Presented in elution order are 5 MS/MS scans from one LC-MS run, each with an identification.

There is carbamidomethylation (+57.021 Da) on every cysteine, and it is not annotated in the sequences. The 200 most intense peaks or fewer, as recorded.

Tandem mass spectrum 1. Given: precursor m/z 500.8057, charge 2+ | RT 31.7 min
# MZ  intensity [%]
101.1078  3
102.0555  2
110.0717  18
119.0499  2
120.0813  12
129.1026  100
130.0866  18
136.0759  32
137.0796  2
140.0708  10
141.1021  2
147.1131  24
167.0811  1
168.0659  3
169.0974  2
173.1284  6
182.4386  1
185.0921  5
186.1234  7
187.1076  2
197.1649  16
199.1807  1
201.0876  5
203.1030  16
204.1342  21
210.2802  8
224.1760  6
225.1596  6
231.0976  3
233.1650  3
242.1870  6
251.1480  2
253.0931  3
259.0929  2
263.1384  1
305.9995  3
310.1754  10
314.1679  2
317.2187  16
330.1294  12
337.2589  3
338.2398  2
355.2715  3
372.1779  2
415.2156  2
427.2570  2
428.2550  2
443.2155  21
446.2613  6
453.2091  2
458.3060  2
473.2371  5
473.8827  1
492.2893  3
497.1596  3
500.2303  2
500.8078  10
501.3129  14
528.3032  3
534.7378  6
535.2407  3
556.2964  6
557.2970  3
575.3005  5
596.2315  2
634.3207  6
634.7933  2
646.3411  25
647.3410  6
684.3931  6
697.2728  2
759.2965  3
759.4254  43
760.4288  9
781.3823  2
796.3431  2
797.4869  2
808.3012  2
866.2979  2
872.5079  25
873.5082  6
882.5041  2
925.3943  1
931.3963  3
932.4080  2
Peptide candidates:
1) KLIAEEIGK: 99%
Error: +0.4 ppm
Share of listed intensity explained: 61%
Backbone bonds with an ion: 8 of 8
Taxon: Clostridioides difficile
Fragment annotation:
y1-H2O 129.1026
y7 759.4254
y6 646.3411
y8 872.5079
y1 147.1131
y2 204.1342
int IAEE 443.2155
y1-NH3 130.0866
y3 317.2187
int AEE 330.1294
precursor^2 500.8078
y7 M+1 760.4288
y2-H2O 186.1234
y8 M+1 873.5082
b2 242.1870
b2-H2O 224.1760
y4 446.2613
y6 M+1 647.3410
b6 684.3931
b2-NH3 225.1596
y5 575.3005
b3 355.2715
precursor-NH3^2 492.2893
a1 101.1078
b3-H2O 337.2589
y4-H2O 428.2550
y2-NH3 187.1076
int EEI 372.1779
E immonium 102.0555
int LIAE 427.2570

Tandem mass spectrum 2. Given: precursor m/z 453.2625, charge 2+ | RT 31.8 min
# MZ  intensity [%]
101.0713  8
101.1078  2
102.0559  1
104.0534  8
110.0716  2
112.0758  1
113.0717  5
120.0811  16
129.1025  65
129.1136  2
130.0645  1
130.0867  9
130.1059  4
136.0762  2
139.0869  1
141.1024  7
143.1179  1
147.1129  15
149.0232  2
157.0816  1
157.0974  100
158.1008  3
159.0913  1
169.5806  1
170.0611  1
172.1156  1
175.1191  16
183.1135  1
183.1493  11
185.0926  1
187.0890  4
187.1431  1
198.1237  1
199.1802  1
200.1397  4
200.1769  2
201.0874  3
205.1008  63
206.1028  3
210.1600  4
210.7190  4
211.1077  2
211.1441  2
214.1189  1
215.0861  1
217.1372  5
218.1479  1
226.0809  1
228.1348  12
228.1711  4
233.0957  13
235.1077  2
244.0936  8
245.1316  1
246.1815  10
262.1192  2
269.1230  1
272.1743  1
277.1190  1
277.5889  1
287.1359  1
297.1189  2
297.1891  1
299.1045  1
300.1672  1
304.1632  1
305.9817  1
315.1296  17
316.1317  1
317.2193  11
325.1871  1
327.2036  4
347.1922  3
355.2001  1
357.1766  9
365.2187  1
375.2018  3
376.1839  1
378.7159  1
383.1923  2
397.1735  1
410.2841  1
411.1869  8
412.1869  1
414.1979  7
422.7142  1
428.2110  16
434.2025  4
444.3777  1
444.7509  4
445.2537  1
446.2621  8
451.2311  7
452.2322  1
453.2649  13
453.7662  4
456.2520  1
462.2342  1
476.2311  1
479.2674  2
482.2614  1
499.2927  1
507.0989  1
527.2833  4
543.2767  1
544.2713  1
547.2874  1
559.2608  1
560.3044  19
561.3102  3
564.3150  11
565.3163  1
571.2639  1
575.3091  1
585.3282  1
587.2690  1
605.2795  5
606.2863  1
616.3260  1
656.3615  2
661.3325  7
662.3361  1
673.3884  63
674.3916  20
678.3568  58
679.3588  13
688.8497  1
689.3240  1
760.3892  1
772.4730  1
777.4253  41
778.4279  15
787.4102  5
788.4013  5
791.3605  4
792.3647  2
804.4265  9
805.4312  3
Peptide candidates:
1) KVNLFER: 99%
Error: -2.9 ppm
Share of listed intensity explained: 27%
Backbone bonds with an ion: 6 of 6
Taxon: Clostridioides difficile
Fragment annotation:
y5 678.3568
y6 777.4253
F immonium 120.0811
y1 175.1191
y6 M+1 778.4279
y5 M+1 679.3588
precursor^2 453.2649
y4 564.3150
y3 451.2311
y5-NH3 661.3325
precursor^2 M+1 453.7662
b2 228.1711
precursor-NH3^2 444.7509
int VNL 327.2036
b2-H2O 210.1600
y3-NH3 434.2025
int NLF 375.2018
R immonium 129.1136
a2 200.1769
a1 101.1078
b2-NH3 211.1441
y2-NH3 287.1359
y2 304.1632
E immonium 102.0559
y5-NH3 M+1 662.3361
precursor-NH3^2 M+1 445.2537
y3 M+1 452.2322
y4-NH3 547.2874
y4 M+1 565.3163
b3-NH3 325.1871

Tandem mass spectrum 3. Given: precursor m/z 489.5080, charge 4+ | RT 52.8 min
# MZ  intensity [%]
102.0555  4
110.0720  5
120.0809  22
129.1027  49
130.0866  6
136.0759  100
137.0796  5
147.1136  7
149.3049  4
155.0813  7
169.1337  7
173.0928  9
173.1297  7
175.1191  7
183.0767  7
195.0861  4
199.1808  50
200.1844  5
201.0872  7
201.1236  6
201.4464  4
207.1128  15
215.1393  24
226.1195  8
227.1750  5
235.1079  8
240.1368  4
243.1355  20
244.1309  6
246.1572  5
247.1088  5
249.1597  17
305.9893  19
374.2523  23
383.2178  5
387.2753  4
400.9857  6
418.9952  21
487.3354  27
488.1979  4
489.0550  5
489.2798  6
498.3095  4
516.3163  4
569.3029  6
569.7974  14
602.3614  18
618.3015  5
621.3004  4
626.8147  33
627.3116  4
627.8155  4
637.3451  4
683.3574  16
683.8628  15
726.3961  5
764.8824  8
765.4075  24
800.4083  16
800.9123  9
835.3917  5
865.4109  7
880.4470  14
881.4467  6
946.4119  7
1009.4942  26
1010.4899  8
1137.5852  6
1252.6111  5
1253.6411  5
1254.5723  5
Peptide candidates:
1) IIEAYIDKEDYDLARK: 99%
Error: -1.0 ppm
Share of listed intensity explained: 69%
Backbone bonds with an ion: 13 of 15
Taxon: Clostridioides difficile
Fragment annotation:
Y immonium 136.0759
a2 199.1808
y1-H2O 129.1027
y10^2 626.8147
y4 487.3354
y8 1009.4942
int IE-CO 215.1393
y3 374.2523
int IE 243.1355
y5 602.3614
y13^2 800.4083
y11^2 683.3574
int AY-CO 207.1128
y11^2 M+1 683.8628
y7 880.4470
y13^2 M+1 800.9123
int EA-CO 173.0928
y8 M+1 1010.4899
int AY 235.1079
y12^2 764.8824
int EA 201.0872
y1 147.1136
int EA-H2O 183.0767
y9 1137.5852
y9^2 569.3029
y7 M+1 881.4467
int DK 244.1309
y1-NH3 130.0866
y6^2 383.2178
Y immonium M+1 137.0796
y10-NH3^2 618.3015
a2 M+1 200.1844
y10 1252.6111
b2 227.1750
y10^2 M+1 627.3116
int DKED 488.1979
E immonium 102.0555
y10^2 M+2 627.8155

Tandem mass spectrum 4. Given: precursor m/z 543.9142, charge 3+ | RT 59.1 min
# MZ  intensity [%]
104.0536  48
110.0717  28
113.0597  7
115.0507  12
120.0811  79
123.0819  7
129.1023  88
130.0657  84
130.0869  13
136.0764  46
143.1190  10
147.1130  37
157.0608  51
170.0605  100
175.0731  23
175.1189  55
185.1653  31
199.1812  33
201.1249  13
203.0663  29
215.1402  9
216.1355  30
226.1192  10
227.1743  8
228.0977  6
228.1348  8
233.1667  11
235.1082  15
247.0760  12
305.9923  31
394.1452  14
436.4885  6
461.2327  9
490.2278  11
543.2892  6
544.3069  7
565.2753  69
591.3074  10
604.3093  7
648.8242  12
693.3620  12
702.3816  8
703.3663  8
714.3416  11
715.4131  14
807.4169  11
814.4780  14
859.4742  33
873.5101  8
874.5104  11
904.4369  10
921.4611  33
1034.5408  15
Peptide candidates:
1) SDMDFLNNKGFADR: 99%
Error: -2.8 ppm
Share of listed intensity explained: 35%
Backbone bonds with an ion: 9 of 13
Taxon: Clostridioides difficile
Fragment annotation:
F immonium 120.0811
y5 565.2753
y1 175.1189
M immonium 104.0536
y8 921.4611
b2 203.0663
a2 175.0731
y9 1034.5408
int MDF 394.1452
y11^2 648.8242
y6 693.3620
y12^2 714.3416
y7 807.4169
int DFLN 490.2278
y10^2 591.3074
y8-NH3 904.4369
y8^2 461.2327

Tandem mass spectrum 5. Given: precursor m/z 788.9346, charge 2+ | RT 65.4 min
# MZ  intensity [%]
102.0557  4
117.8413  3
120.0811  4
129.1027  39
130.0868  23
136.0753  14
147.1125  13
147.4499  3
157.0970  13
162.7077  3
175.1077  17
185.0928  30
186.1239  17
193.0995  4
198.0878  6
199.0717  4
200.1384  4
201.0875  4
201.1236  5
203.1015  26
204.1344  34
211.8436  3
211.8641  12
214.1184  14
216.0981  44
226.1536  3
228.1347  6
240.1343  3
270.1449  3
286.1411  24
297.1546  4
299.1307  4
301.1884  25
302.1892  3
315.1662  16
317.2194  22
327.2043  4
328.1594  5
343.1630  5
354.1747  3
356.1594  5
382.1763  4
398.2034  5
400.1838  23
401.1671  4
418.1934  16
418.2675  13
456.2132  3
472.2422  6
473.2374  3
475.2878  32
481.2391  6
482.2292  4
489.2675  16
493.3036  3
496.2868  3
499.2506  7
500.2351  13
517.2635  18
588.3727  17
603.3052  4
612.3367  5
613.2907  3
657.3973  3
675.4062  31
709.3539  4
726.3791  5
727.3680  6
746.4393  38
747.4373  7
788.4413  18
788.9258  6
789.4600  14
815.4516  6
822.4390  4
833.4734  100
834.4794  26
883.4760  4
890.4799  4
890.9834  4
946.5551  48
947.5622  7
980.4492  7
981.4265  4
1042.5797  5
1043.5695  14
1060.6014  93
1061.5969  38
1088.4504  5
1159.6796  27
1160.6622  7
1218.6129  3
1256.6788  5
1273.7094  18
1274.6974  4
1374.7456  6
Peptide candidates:
1) TTTNVNLSASLGTLGK: 90%
Error: +5.0 ppm
Share of listed intensity explained: 80%
Backbone bonds with an ion: 14 of 15
Taxon: Clostridioides difficile
Fragment annotation:
y9 833.4734
y11 1060.6014
y10 946.5551
int TN 216.0981
y1-H2O 129.1027
y11 M+1 1061.5969
y8 746.4393
y2 204.1344
y5 475.2878
y7 675.4062
b2-H2O 185.0928
y12 1159.6796
b2 203.1015
y9 M+1 834.4794
b3-H2O 286.1411
b4-H2O 400.1838
y1-NH3 130.0868
y3 317.2194
y13 1273.7094
b5 517.2635
y2-H2O 186.1239
a2 175.1077
y6 588.3727
b4 418.1934
int TNV 315.1662
a5 489.2675
int NV 214.1184
y11-NH3 1043.5695
y4 418.2675
y1 147.1125
b5-NH3 500.2351
b5-H2O 499.2506
y10 M+1 947.5622
y8 M+1 747.4373
y9-H2O 815.4516
y14 1374.7456
int TN-H2O 198.0878
b7-NH3 727.3680
precursor^2 788.9258
int NL 228.1347
y11-H2O 1042.5797
y13-NH3 1256.6788
int LS 201.1236
b7-H2O 726.3791
int NVN 328.1594
int NL-CO 200.1384
int TNV-H2O 297.1546
b4-NH3 401.1671
int VNL 327.2043
y7-H2O 657.3973
b6-H2O 613.2907

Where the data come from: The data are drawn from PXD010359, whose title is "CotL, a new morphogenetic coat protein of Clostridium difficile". This one is from Clostridioides difficile 630. Protease for the digest: trypsin. Fragmentation was carried out by HCD, with Q Exactive HF as the instrument.